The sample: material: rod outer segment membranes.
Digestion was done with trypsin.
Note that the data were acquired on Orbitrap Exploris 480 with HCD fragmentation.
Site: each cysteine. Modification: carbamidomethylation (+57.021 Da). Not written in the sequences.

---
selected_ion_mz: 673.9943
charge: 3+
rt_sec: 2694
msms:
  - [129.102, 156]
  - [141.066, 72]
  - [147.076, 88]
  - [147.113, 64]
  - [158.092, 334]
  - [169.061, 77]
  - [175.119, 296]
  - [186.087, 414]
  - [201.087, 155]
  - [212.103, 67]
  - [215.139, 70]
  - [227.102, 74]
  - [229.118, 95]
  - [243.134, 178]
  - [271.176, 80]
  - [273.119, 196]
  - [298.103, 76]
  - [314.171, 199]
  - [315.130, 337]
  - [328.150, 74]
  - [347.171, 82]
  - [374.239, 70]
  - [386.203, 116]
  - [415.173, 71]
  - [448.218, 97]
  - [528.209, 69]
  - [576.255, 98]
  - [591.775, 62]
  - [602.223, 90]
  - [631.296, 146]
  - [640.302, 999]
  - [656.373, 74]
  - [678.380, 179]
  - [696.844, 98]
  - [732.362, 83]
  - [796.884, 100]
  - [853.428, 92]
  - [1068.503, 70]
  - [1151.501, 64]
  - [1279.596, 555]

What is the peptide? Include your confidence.
NAELEAIPNSGMDHTHRK
Chance of being right: 0.99

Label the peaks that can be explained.
129.102 -> y1-H2O, 147.113 -> y1, 158.092 -> a2, 169.061 -> b2-NH3, 186.087 -> b2, 201.087 -> internal AE, 212.103 -> internal PN, 215.139 -> internal EL-CO, 243.134 -> internal EL, 298.103 -> b3-NH3, 314.171 -> internal AEL, 315.130 -> b3, 591.775 -> y10++, 602.223 -> internal PNSGMD, 631.296 -> y11-H2O++, 640.302 -> y11++, 678.380 -> y5, 696.844 -> y12++, 732.362 -> y13++, 796.884 -> y14++, 853.428 -> y15++, 1068.503 -> y9, 1279.596 -> y11

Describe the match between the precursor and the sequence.
The error is +0.9 ppm relative to the theoretical m/z of 673.9937.